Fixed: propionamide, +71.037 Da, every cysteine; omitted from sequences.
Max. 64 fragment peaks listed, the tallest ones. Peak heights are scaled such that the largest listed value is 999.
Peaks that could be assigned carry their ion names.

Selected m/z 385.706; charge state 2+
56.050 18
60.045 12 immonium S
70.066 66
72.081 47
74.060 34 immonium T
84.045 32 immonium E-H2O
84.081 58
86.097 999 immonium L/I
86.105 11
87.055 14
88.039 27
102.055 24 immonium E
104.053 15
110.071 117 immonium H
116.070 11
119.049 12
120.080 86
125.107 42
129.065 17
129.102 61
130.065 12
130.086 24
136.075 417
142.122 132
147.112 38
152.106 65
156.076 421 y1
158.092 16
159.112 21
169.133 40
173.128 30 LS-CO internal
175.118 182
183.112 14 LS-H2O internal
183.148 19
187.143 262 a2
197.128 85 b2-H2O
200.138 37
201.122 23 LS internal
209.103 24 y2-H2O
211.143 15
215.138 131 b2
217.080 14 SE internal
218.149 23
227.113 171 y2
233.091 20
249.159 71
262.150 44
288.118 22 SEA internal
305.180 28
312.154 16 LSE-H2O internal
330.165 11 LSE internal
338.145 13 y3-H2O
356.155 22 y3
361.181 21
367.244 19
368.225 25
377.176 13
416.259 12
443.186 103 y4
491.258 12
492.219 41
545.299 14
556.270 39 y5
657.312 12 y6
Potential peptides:
1) LTLSEAH	confident
Formula: C33H55N9O12 | Calculated monoisotopic mass: 769.3970 Da | Explained intensity: 59% | Bonds covered: 6 of 6 | From protein: Hyaluronan and proteoglycan link protein 2 (HAPLN2, Q9GZV7) | Position in protein: 256-262 | Species: Homo sapiens | Specificity: one end was not made by the enzyme

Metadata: The sample was sourced from Homo sapiens. Experimental condition: material: brain tissue, Brodmann area 39; extract: sarkosyl-insoluble fraction; clinical group: corticobasal degeneration. Protease used: trypsin. Spectra were acquired by HCD fragmentation; the instrument was Q Exactive HF.